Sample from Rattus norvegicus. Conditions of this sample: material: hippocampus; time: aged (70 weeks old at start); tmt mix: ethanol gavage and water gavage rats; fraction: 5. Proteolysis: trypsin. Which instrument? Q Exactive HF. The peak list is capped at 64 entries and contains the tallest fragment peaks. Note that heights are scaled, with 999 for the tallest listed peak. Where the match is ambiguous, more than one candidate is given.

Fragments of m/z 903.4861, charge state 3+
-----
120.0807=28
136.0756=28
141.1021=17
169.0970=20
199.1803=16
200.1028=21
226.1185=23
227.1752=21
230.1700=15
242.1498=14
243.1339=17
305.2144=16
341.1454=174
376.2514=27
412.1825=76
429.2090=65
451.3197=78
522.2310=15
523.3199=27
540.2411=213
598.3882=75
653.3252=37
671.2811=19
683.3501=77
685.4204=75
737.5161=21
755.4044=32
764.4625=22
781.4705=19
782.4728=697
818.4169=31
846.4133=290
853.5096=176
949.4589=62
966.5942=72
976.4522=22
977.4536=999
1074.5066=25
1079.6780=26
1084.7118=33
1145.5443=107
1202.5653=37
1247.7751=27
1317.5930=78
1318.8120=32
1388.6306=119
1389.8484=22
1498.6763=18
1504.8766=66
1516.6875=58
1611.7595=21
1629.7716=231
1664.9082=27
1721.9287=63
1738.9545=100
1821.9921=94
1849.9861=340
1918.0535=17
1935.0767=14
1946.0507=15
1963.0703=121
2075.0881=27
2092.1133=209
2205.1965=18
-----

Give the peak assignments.
451.32 y1+ +K(tmtpro)
598.39 y2+ +F
685.42 y3+ +S
782.47 y4+ +P
853.51 y5+ +A
966.59 y6+ +L
1079.68 y7+ +L
376.25 b1+ +(tmtpro)-A
523.32 b2+ +F
683.35 b3+ +C(cam)
846.41 b4+ +Y
977.45 b5+ +M
1074.51 b6+ +P
1145.54 b7+ +A
1202.57 b8+ +G
1317.59 b9+ +D
1388.63 b10+ +A
1516.69 b11+ +Q
1629.77 b12+ +L
764.46 y4-H2O+
1498.68 b11-H2O+
1611.76 b12-H2O+
818.42 a4+
949.46 a5+
141.10 int. PA-CO
169.10 int. PA
199.18 int. LL-CO
200.10 int. AQ
226.12 int. PAG
227.18 int. LL
242.15 int. QL
341.15 int. PAGD
412.18 int. PAGDA
540.24 int. PAGDAQ
120.08 immonium F
136.08 immonium Y
305.21 whole tag

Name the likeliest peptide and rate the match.
1. (tmtpro)-AFC(cam)YMPAGDAQLLLAPSFK(tmtpro)	99%

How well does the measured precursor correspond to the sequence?
Referenced to the computed m/z of 903.4860, the error is +0.1 ppm.

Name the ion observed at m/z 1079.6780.
m/z 1079.6780: y7+, the last 7 residues (LLAPSFK), charge 1+.

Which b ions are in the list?
b1, b2, b3, b4, b5, b6, b7, b8, b9, b10, b11 and b12.